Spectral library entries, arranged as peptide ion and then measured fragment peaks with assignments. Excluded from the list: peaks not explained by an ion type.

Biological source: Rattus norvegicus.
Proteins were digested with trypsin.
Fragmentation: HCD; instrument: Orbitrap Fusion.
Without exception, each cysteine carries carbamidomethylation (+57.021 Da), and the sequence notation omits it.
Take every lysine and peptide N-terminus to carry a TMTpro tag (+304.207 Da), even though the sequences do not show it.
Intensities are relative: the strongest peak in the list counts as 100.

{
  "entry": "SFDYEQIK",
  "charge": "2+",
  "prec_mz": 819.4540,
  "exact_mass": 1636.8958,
  "peak_mz": [120.081, 136.076, 305.214, 364.251, 392.246, 451.320, 539.314, 564.404, 654.341, 692.462, 789.411, 817.403, 821.507, 946.448, 984.567, 1074.506],
  "intensity": [4, 10, 64, 7, 22, 100, 7, 21, 39, 9, 4, 10, 4, 12, 7, 15],
  "label": ["imm F", "imm Y", "intact tag", "a1", "b1", "y1", "b2", "y2", "b3", "y3", "a4", "b4", "y4", "b5", "y5", "b6"]
}
Confidence in the match: 99%